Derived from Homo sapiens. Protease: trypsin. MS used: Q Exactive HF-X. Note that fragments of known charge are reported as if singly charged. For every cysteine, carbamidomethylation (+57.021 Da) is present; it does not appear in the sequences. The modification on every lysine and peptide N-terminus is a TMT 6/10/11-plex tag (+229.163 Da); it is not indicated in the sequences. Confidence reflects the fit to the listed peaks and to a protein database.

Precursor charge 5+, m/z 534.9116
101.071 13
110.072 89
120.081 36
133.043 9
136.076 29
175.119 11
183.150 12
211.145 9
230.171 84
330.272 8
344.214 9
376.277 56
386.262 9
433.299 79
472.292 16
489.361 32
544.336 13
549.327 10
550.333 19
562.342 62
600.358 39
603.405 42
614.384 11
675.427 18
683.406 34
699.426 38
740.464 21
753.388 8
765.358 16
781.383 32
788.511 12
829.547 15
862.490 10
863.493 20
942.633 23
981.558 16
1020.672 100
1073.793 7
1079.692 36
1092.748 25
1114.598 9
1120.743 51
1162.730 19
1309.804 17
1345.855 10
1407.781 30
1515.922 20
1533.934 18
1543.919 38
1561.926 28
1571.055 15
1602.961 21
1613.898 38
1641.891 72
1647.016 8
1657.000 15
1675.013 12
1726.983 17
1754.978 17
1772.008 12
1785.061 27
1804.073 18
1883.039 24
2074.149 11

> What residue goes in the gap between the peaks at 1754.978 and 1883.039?
The spacing comes out at 128.061. That corresponds to glutamine (Q), residue mass 128.059.

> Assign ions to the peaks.
101.071 -> Q immonium; 110.072 -> H immonium; 230.171 -> tag ion; 376.277 -> y1; 433.299 -> y2; 544.336 -> y3-H2O; 562.342 -> y3; 614.384 -> b3; 675.427 -> y4; 683.406 -> b4-H3PO4; 753.388 -> a4; 781.383 -> b4; 788.511 -> y5; 1309.804 -> b8-H3PO4; 1407.781 -> b8; 1543.919 -> b10-H3PO4; 1613.898 -> a10; 1641.891 -> b10; 1657.000 -> b11-H3PO4; 1726.983 -> a11; 1754.978 -> b11; 1785.061 -> b12-H3PO4; 1883.039 -> b12

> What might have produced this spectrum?
1. EVRS[Phospho]PTKAPHLQLIEGK | probable, 95%

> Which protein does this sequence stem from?
Band 4.1-like protein 2 (EPB41L2, O43491), residues 595 to 611.

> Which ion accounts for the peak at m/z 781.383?
You are looking at b4 at m/z 781.383, which corresponds to the first 4 residues (EVRS), charge 1+.

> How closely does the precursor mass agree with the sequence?
m/z calculated: 534.9120. Resulting error: -0.8 ppm.

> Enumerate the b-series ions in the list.
b3, b4, b8, b10, b11 and b12.